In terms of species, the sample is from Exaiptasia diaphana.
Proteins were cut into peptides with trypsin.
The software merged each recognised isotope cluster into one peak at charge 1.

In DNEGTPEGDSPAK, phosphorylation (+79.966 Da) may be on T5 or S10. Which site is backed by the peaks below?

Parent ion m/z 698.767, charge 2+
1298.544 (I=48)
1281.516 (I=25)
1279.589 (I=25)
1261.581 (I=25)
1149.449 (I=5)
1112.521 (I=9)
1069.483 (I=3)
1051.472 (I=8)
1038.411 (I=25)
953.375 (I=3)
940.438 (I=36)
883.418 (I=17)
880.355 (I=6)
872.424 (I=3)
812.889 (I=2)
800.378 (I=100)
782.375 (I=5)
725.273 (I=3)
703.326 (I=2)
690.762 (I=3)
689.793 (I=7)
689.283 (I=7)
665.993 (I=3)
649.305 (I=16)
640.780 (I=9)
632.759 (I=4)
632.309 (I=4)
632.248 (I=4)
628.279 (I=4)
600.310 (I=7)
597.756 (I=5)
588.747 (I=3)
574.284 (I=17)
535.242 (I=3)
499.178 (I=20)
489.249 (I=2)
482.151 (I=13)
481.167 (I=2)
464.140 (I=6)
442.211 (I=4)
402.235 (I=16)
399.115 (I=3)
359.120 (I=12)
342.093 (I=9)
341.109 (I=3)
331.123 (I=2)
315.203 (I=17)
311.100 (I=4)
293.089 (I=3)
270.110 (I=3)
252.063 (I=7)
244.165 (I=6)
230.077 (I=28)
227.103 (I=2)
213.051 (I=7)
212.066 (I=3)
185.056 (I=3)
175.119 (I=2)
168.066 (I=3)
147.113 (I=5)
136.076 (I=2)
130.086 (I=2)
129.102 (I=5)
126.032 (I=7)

It is on T5, making the peptide DNEGT[+79.9663]PEGDSPAK. Take y4 at 402.235, y6 at 574.284 and y8 at 800.378: this evidence fits T5 and not S10.

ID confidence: 0.99
Marked peaks: {"147.113": "y1", "315.203": "y3", "402.235": "y4", "574.284": "y6", "703.326": "y7", "800.378": "y8", "1038.411": "y10", "230.077": "b2", "359.120": "b3", "129.102": "y1-H2O", "130.086": "y1-NH3", "782.375": "y8-H2O", "883.418": "y9-H3PO4", "442.211": "y9-H3PO4(2+)", "940.438": "y10-H3PO4", "1069.483": "y11-H3PO4", "1149.449": "y11-H2O", "535.242": "y11-H3PO4(2+)", "632.248": "y12-H2O(2+)", "212.066": "b2-H2O", "213.051": "b2-NH3", "341.109": "b3-H2O", "342.093": "b3-NH3", "399.115": "b4-NH3", "499.178": "b5-H3PO4", "725.273": "b7-H3PO4", "331.123": "a3", "227.103": "PE internal"}